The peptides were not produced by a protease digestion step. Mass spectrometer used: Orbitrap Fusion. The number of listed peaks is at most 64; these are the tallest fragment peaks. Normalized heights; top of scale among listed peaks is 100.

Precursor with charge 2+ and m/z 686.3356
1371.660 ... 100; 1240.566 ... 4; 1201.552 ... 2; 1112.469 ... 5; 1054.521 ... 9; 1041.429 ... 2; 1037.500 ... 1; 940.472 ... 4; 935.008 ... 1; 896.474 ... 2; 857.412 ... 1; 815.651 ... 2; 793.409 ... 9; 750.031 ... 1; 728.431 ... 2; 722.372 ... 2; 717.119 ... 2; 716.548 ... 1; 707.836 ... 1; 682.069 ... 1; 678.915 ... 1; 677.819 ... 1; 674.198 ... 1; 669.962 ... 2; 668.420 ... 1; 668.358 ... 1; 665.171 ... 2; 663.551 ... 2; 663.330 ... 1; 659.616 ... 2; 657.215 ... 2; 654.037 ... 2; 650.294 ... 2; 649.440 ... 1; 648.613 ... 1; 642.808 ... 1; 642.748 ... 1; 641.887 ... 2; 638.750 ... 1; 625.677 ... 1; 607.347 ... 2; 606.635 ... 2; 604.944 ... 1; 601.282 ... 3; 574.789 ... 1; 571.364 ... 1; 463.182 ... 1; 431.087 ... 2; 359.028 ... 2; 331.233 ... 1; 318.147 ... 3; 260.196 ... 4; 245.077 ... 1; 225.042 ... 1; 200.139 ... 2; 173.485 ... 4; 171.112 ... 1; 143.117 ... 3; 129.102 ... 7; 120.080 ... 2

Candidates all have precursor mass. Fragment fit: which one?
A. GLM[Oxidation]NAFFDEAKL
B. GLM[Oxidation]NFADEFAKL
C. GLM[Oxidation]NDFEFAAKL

Candidate B.

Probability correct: 99%
Fragment matches: y(2) 260.196, y(3) 331.233, y(5) 607.347, y(6) 722.372, y(7) 793.409, y(8) 940.472, y(9) 1054.521, y(10) 1201.552, y(10)^2 601.282, b(2) 171.112, b(3) 318.147, b(6) 650.294, b(9) 1041.429, b(10) 1112.469, b(11) 1240.566, y(9)-NH3 1037.500, a(2) 143.117, parent-NH3^2 677.819, parent 1371.660, internal-FADE 463.182, Imm-F 120.080